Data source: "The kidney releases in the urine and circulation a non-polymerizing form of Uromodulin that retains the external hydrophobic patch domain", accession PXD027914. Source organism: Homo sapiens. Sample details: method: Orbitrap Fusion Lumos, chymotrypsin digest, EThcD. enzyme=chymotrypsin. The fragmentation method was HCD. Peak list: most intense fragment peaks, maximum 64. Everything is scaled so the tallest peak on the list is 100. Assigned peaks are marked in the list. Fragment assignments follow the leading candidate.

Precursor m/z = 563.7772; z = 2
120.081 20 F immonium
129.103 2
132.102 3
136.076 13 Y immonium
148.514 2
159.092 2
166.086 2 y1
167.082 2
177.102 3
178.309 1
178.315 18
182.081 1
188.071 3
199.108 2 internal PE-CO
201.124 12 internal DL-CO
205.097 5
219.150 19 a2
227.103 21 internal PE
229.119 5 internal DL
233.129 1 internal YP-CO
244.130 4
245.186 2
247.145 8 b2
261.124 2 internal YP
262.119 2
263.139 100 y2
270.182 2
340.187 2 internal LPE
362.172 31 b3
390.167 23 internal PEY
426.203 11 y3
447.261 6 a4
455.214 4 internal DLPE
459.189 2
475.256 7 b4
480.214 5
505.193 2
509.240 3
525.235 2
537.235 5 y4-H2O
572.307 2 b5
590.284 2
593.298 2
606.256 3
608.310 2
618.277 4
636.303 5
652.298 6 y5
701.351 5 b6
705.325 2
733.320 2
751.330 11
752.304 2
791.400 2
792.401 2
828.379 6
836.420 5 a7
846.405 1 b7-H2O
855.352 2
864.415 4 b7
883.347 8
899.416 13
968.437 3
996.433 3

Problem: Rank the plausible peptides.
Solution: FVDLPEYPF - 0.99